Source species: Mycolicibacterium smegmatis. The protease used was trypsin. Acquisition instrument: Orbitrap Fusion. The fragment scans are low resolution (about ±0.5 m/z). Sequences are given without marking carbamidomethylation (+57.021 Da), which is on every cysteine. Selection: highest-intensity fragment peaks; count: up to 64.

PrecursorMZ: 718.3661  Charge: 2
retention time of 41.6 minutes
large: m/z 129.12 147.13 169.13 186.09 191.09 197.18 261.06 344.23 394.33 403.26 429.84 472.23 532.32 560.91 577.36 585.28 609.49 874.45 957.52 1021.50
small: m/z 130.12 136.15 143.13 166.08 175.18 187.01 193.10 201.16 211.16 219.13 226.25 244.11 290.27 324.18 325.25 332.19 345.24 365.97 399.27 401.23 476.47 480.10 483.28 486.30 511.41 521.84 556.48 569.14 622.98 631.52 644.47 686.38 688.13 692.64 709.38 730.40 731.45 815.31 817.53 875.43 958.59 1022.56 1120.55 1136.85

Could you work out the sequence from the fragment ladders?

Neutral mass 1434.718 Da (precursor m/z 718.3661, 2+).

y-ion series, C-terminus onward, starting at 19.018 (water plus a proton):
y1 147.13: +128.11 = K/Q
y2 261.06: +113.93 = N
y3 332.19: +71.13 = A
y4 403.26: +71.07 = A
y5 532.32: +129.06 = E
y7 730.40: +198.08 = a mass that would fit P + T, or V + V
y8 817.53: +87.13 = S
y9 874.45: +56.92 = G
y10 1021.50: +147.05 = a gap consistent with F, or M(+15.99)
y11 1120.55: +99.05 = V
From: last y ion; to: whole peptide (MH+); difference: 315.17 = a mass that would fit E + W

Together the steps give {315.17}V{147.05}GS{198.08}EAAN(K/Q), with each open stretch written as its mass.

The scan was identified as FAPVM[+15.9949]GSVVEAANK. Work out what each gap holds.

FAP weighs 315.158, for the gap of 315.17.
M[+15.9949] weighs 147.035, for the gap of 147.05.
VV weighs 198.137, for the gap of 198.08.
Whole peptide: calculated 1434.718 Da, measured 1434.718.

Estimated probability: 0.99
Identified fragments: 129.12 y1-H2O; 147.13 y1; 191.09 a2; 201.16 b2-H2O; 219.13 b2; 244.11 y2-NH3; 261.06 y2; 332.19 y3; 365.97 y7++; 403.26 y4; 511.41 y10++; 532.32 y5; 560.91 y11++; 609.49 y12++; 709.38 precursor-H2O++; 730.40 y7; 817.53 y8; 874.45 y9; 875.43 y9 13C; 1021.50 y10; 1022.56 y10 13C; 1120.55 y11